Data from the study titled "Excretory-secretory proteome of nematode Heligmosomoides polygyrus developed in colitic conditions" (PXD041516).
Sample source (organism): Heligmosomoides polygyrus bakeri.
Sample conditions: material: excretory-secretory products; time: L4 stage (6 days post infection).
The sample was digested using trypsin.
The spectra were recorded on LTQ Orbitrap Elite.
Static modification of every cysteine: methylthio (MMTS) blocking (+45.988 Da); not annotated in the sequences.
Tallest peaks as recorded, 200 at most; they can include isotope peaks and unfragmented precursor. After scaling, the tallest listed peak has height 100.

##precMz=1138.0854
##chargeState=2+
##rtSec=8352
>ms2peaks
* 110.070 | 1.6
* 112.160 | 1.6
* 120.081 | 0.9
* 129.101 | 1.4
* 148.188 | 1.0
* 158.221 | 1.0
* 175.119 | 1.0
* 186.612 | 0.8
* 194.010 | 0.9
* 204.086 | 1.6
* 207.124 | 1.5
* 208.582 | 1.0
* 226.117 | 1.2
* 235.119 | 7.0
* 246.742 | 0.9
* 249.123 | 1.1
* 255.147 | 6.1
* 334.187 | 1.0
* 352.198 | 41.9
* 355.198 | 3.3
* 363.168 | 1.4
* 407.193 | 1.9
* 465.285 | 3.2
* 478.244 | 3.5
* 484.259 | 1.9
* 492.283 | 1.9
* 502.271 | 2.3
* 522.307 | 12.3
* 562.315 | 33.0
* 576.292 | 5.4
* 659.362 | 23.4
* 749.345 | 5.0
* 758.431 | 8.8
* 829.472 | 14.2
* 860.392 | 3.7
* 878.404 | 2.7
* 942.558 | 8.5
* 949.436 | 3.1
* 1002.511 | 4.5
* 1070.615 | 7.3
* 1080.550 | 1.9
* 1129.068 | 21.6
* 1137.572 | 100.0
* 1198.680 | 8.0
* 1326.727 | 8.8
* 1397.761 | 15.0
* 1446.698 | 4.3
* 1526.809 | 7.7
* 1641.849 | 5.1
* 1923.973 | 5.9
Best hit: LGTTFNDEAQQQLAVHGLPHV, probability 90%
PTMs: none
Monoisotopic mass: 2274.1393 Da
Precursor error: +7.4 ppm
Bond coverage: 15 of 20
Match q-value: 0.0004
Precursor neutral mass: 2274.156 Da
Peak annotations: 255.147 [y2 +HV], 352.198 [y3 +P], 465.285 [y4 +L], 522.307 [y5 +G], 659.362 [y6 +H], 758.431 [y7 +V], 829.472 [y8 +A], 942.558 [y9 +L], 1070.615 [y10 +Q], 1198.680 [y11 +Q], 1326.727 [y12 +Q], 1397.761 [y13 +A], 1526.809 [y14 +E], 1641.849 [y15 +D], 1002.511 [y18^2+ +TFN], 749.345 [b7], 878.404 [b8 +E], 949.436 [b9 +A], 1446.698 [b13], 1923.973 [b18], 334.187 [y3-18], 355.198 [b4-18], 502.271 [b5-18], 860.392 [b8-18], 1129.068 [prec-18^2+], 207.124 [int PH-28], 235.119 [int PH], 249.123 [int TF], 363.168 [int TFN], 407.193 [int GTTF], 110.070 [imm(H)], 120.081 [imm(F)]